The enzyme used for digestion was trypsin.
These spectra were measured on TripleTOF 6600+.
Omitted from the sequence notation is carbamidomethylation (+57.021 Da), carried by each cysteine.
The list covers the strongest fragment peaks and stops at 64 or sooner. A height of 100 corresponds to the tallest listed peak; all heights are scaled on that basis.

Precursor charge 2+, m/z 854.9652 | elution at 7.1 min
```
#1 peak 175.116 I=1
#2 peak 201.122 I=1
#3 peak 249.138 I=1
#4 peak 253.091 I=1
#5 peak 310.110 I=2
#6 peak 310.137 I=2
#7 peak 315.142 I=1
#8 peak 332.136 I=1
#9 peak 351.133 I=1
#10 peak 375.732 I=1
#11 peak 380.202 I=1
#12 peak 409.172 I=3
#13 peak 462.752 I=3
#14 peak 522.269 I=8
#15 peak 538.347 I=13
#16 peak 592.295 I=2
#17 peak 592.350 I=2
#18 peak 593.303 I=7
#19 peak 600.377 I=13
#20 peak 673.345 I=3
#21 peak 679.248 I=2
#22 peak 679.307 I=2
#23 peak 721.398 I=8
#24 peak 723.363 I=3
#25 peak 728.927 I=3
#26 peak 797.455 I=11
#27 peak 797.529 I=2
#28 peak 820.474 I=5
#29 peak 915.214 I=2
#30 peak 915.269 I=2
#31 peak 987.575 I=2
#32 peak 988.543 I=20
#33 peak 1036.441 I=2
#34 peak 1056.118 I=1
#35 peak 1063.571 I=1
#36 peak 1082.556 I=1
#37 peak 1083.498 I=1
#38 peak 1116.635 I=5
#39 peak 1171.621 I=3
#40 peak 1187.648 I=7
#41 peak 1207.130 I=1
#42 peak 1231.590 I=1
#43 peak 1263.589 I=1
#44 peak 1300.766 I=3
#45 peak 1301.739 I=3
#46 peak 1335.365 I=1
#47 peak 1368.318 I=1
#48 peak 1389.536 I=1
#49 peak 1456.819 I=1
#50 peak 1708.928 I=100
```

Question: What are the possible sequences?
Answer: DHGVLAKPTHDHIIR, very strong

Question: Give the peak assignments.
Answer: 175.116 (y1); 253.091 (b2); 310.110 (b3); 522.269 (b5); 538.347 (y4); 593.303 (b6); 721.398 (b7); 728.927 (y13++); 797.455 (y14++); 988.543 (y8); 1116.635 (y9); 1187.648 (y10); 1300.766 (y11); 1456.819 (y13); 1708.928 (parent)